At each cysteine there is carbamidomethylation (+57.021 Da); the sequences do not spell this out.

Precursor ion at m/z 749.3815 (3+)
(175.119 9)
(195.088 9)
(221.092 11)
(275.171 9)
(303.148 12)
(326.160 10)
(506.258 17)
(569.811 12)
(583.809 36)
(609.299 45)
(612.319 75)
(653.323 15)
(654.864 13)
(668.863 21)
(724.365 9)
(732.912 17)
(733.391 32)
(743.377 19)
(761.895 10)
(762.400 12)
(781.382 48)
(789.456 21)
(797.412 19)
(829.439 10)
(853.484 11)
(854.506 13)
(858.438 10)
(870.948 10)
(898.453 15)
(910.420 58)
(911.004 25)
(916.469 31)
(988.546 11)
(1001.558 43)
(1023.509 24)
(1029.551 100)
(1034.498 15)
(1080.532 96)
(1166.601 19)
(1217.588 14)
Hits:
1. [Delta:H(2)C(2)]-WRYPSLSLHGIEGAFSGSGAK: 0.40
Observed mass: 2245.123 Da
Assigned peaks:
195.088  internal-HG
275.171  y3
506.258  y6
583.809  b9^2
609.299  y13^2
612.319  b10^2
653.323  y7
668.863  b11^2
724.365  y8
733.391  b12^2
743.377  precursor-H2O^3
761.895  b13^2
762.400  b13^2+i
781.382  y9
797.412  b14^2
829.439  b6
870.948  b15^2
898.453  b7-H2O
910.420  y10
916.469  b7
1001.558  a8
1023.509  y11
1029.551  b8
1080.532  y12
1166.601  b9
1217.588  y13

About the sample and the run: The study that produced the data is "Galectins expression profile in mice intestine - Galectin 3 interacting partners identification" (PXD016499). Source species: Mus musculus. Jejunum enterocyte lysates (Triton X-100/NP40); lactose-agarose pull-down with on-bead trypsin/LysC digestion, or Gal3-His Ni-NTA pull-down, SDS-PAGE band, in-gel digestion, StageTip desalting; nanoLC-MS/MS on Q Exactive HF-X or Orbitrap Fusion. Recorded for this sample: strain: C57BL/6; material: jejunum enterocytes. Enzyme: trypsin. Fragmentation: HCD.